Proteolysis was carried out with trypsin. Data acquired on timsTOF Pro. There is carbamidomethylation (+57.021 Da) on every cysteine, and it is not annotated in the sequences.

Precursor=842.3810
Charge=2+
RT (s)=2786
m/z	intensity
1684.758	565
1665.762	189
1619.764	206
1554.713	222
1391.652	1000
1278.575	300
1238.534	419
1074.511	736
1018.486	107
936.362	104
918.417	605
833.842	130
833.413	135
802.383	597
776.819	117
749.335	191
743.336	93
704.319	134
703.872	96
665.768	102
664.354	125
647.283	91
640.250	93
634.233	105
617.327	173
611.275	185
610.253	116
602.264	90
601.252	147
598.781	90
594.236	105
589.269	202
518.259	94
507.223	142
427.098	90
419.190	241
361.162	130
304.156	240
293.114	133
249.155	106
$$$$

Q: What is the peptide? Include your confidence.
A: EYIGM[Oxidation]GVDGEVVDER 99%

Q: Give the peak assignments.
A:
b2 293.114
y3 419.190
y4 518.259
b5 610.253
y11++ 611.275
y5 617.327
y8 918.417
y10 1074.511
y12 1278.575
y13 1391.652
y14 1554.713